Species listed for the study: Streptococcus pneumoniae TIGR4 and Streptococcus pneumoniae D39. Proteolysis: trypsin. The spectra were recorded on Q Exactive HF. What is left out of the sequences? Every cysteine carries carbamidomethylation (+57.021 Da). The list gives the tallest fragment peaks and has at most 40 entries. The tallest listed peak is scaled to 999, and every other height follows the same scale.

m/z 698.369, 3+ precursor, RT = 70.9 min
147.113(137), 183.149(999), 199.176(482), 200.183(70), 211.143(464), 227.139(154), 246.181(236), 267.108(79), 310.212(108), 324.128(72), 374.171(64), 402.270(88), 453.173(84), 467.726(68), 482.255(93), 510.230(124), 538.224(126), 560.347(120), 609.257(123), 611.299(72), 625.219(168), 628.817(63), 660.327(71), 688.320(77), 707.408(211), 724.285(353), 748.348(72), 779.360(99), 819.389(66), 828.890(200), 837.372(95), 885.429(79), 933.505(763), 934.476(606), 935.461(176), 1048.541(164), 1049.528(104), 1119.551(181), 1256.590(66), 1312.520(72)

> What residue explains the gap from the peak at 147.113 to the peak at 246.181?
It works out to 99.068, which fits valine (V) (residue mass 99.068).

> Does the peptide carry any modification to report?
No reportable modification.

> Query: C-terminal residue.
Lysine, symbol K.

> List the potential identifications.
1) LIPIVGDEHADPEFGTGVVK - 98%

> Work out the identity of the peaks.
y1 (147.113), y2 (246.181), internal-PIV (310.212), internal-HAD (324.128), internal-PEF (374.171), y4 (402.270), internal-DEHA (453.173), y6 (560.347), internal-PIVGDE (611.299), y12++ (628.817), y7 (707.408), y15++ (779.360), y16++ (828.890), y17++ (885.429), y9 (933.505), y10 (1048.541), y11 (1119.551)